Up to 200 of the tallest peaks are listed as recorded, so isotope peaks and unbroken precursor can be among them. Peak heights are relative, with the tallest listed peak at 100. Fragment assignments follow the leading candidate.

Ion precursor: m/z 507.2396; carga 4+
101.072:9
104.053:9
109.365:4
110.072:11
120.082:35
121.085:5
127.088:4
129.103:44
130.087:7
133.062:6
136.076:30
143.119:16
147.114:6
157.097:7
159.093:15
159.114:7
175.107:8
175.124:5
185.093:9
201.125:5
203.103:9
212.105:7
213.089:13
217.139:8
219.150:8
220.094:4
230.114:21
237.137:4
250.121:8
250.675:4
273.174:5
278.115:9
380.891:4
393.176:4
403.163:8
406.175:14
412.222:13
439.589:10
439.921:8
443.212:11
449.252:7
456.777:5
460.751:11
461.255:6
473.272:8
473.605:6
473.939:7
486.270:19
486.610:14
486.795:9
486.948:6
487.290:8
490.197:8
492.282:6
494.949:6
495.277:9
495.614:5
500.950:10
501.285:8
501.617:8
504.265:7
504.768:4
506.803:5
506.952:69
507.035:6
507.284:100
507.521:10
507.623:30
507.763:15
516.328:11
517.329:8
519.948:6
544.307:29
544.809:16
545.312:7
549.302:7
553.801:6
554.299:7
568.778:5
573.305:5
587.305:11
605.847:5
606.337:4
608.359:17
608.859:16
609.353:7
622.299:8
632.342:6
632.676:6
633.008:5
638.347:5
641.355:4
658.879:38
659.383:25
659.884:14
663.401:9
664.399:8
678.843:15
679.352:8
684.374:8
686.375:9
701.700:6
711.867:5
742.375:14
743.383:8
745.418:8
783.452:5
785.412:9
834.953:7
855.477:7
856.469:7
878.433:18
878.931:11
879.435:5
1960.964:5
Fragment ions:
120.082,immonium F
136.076,immonium Y
159.093,immonium W
412.222,y7++
460.751,y8++
110.072,immonium H
587.305,y5
686.375,y6
250.121,y4-NH3++
504.265,y9++
554.299,y10++ M+1
461.255,y8++ M+1
553.801,y10++
121.085,immonium F M+1
504.768,y9++ M+1
127.088,a2
ID: GPDDEGYWVSPHVAFGHR
Match confidence: probable, 90%
Other candidates: -
Mods: none | Calculated monoisotopic mass: 2024.9129 Da | Precursor error: +8.1 ppm | Intensity explained: 14% | Backbone bonds with an ion: 6 of 17 | From protein: asparagine synthase (glutamine-hydrolyzing) (DEACI_2460, A0A8S0WZ31) | Position in protein: 32-49 | Species: Acididesulfobacillus acetoxydans | Observed mass: 2024.929 Da | Residues the ladder does not order: G1-W8, A14-R18

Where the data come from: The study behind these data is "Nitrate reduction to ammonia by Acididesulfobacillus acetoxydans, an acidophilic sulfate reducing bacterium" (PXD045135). The material is from Acididesulfobacillus acetoxydans. Sample details: strain: DSM 29876; material: cells; medium: anoxic basal medium with glycerol and yeast extract; time: mid-exponential phase; treatment: sulfate as electron acceptor (20 mM sulfate). Peptides were generated by digestion with trypsin. Acquisition details: instrument Orbitrap Exploris 480, fragmentation HCD.